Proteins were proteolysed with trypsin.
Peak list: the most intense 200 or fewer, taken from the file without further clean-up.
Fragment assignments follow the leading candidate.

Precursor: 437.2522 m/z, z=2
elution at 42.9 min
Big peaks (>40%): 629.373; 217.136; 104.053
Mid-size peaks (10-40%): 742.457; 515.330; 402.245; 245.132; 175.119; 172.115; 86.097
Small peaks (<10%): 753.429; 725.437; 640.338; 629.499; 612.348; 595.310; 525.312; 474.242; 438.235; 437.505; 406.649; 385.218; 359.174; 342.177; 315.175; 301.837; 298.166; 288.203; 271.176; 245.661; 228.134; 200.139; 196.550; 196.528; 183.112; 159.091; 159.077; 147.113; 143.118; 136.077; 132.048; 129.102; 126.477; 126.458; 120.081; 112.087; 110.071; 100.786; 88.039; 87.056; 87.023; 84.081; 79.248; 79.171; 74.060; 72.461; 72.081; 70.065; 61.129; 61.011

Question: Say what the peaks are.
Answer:
m/z 86.097: immonium L/I
m/z 87.056: immonium N
m/z 104.053: immonium M
m/z 112.087: immonium R-NH3
m/z 175.119: y1
m/z 200.139: int LN-CO
m/z 217.136: a2
m/z 228.134: int LN
m/z 245.132: b2
m/z 271.176: y2-NH3
m/z 288.203: y2
m/z 342.177: int NIN
m/z 359.174: b3
m/z 385.218: y3-NH3
m/z 402.245: y3
m/z 515.330: y4
m/z 612.348: y5-NH3
m/z 629.373: y5
m/z 725.437: y6-NH3
m/z 742.457: y6

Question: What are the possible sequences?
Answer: MLNINLR
Reliability: firm

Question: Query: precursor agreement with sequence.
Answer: Calculated m/z: 437.2524; error: -0.4 ppm.